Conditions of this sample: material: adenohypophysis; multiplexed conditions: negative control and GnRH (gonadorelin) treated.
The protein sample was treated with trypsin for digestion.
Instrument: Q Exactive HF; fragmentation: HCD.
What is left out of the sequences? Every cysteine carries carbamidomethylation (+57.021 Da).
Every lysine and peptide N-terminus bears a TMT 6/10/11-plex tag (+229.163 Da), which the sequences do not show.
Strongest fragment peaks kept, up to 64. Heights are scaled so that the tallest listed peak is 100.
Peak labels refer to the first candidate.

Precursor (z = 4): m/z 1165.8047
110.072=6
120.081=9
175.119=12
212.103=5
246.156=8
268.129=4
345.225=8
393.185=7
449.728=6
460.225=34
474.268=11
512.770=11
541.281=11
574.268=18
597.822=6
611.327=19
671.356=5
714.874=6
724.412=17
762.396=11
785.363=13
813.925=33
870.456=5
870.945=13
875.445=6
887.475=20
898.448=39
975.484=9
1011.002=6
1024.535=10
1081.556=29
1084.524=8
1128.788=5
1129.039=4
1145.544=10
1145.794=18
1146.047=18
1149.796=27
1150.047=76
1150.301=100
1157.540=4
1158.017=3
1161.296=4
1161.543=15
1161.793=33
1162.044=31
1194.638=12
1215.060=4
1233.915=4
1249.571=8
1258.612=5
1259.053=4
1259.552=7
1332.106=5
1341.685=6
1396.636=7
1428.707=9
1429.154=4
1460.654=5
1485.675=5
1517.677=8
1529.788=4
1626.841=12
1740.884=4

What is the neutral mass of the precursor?
It is 4659.190 Da, since (m/z − 1.00728) × 4 gives that value.

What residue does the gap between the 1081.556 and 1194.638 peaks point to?
Delta = 113.082; match: leucine or isoleucine (L/I) (residue mass 113.084).

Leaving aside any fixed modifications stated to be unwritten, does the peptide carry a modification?
Yes. Reportable: oxidation on M17.

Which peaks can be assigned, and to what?
175.119 (y1+ +R); 246.156 (y2+ +A); 345.225 (y3+ +V); 474.268 (y4+ +E); 611.327 (y5+ +H); 724.412 (y6+ +L); 887.475 (y7+ +Y); 1024.535 (y8+ +H); 512.770 (y8++); 1081.556 (y9+ +G); 541.281 (y9++); 1194.638 (y10+ +L); 597.822 (y10++); 671.356 (y11++ +F); 714.874 (y12++ +S); 1529.788 (y13+ +T); 1626.841 (y14+ +P); 813.925 (y14++); 1740.884 (y15+ +N); 870.945 (y15++); 460.225 (b2+ +DD); 574.268 (b3+ +N); 785.363 (b5+ +PN); 898.448 (b6+ +L); 762.396 (b11++); 875.445 (b13++ +PE); 975.484 (b15++ +AE); 1011.002 (b16++ +A); 1084.524 (b17++ +M(ox)); 1215.060 (b19++ +CT); 1332.106 (b21++ +SF); 1460.654 (b23++ +QE); 1517.677 (b24++ +N); 870.456 (y7-NH3+); 1249.571 (b20-H2O++); 1149.796 (precursor-CH4SO++++); 1161.296 (precursor-H2O++++); 1161.543 (precursor-NH3++++); 212.103 (NP internal); 110.072 (immonium H); 120.081 (immonium F); 1150.047 (precursor-CH4SO++++ isotope); 1150.301 (precursor-CH4SO++++ 2nd isotope); 1161.793 (precursor-NH3++++ isotope); 1162.044 (precursor-NH3++++ 2nd isotope)

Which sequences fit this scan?
DDNPNLPPFQRPEAEAM(ox)CTSFQENPTSFLGHYLHEVAR
P(correct): 99%
Alternative assignments: none found

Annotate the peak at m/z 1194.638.
m/z 1194.638, ion y10+, the last 10 residues (LGHYLHEVAR), charge 1+.

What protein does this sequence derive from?
Albumin (Alb, P02770), residues 131 to 168.